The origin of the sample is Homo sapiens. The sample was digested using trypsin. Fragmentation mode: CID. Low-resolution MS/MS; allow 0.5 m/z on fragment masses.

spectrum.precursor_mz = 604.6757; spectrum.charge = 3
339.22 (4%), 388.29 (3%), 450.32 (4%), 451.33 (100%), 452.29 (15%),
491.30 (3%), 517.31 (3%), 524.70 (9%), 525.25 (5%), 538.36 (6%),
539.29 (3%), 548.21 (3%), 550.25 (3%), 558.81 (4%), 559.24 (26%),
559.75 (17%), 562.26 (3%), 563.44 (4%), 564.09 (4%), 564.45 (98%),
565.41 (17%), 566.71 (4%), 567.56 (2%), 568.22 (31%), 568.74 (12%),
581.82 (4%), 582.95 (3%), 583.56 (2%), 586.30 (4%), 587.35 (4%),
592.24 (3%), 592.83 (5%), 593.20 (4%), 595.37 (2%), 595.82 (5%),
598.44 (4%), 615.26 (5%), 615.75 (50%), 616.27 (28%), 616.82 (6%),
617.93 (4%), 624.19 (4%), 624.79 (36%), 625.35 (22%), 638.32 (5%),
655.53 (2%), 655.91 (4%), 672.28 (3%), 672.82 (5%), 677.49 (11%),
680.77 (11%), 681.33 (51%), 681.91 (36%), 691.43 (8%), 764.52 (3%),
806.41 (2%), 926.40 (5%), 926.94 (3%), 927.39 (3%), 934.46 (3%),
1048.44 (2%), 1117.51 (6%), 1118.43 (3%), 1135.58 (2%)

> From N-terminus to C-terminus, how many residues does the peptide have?
The peptide has 10 residues.

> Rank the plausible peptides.
1. (+304.21)-WAEDQNSLLK(+304.21): almost certain, 99%

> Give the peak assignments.
y1+ 451.33
y2+ 564.45
b9++ 681.33
b8-H2O++ 615.75
b8++ 624.79
b7++ 568.22
b7-H2O++ 559.24
y2+ iso1 565.41
y1+ iso1 452.29
y3+ 677.49
b6++ 524.70
b3+ 691.43
b1+ 491.30
b2+ 562.26
b5+ 934.46
y4+ 764.52
b4+ 806.41
b7+ 1135.58
b6+ 1048.44

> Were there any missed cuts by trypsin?
Zero.

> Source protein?
RanBP2-like and GRIP domain-containing protein 3 (RGPD3, A6NKT7), residues 804 to 813; number of other genes with the same peptide: 2.

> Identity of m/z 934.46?
For m/z 934.46, the assignment is b5+: the first 5 residues (WAEDQ), charge 1+.

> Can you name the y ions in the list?
y1, y2, y3 and y4.